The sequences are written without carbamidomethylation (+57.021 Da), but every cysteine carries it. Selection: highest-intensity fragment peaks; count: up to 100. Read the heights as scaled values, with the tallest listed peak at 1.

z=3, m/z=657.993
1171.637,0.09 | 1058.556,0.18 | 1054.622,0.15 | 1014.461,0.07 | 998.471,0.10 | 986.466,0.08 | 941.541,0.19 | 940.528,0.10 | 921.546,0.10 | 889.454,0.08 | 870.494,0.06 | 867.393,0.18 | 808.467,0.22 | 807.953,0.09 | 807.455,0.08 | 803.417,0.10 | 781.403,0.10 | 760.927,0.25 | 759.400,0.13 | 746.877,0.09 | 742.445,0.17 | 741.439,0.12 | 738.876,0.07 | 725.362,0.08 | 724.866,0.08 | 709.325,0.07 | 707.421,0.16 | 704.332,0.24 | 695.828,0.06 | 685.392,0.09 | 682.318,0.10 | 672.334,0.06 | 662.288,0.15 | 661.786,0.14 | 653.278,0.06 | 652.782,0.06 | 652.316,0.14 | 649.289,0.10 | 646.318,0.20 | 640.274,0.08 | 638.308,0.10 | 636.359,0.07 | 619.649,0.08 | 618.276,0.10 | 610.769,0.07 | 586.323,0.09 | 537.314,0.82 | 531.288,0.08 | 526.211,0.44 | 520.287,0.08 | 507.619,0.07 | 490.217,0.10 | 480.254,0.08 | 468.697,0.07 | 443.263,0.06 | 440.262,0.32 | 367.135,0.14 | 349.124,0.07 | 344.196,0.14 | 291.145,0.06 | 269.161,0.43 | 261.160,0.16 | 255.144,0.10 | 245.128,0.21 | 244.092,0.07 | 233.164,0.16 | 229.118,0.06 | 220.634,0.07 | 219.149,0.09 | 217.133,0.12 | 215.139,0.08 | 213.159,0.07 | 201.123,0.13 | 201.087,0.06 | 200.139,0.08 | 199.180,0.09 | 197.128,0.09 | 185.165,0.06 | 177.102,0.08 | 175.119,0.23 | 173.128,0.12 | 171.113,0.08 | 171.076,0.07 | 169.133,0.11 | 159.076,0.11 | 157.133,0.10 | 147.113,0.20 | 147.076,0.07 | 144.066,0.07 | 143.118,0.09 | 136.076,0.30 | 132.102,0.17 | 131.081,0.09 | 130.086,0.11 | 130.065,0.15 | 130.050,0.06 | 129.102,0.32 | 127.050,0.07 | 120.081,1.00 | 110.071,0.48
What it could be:
1. DNHLLGTFDLTGIPPAPR with a potassium ion in place of a proton (+37.956 Da) (unlocalised) | 90%
Matched peaks: 120.081 [Imm-F], 537.314 [y(5)+], 110.071 [Imm-H], 526.211 [b(9)++], 269.161 [y(5)++], 440.262 [y(4)+], 175.119 [y(1)+], 808.467 [y(8)+], 707.421 [y(7)+], 662.288 [b(12)++ M+1], 661.786 [b(12)++], 652.316 [precursor-NH3+++], 367.135 [b(3)+], 803.417 [y(15)++], 255.144 [y(2)-NH3+], 921.546 [y(9)+], 746.877 [y(14)++], 520.287 [y(5)-NH3+], 619.649 [y(17)+++], 220.634 [y(4)++], 709.325 [b(13)-H2O++], 349.124 [b(3)-H2O+], 653.278 [b(12)-NH3++], 652.782 [b(12)-H2O++]

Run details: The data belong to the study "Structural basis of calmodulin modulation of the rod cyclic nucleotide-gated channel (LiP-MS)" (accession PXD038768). Material from Bos taurus was analysed. Sample details: material: rod outer segment membranes. Enzymatic digestion was performed using trypsin. Fragment spectra were generated by HCD and measured on Orbitrap Exploris 480.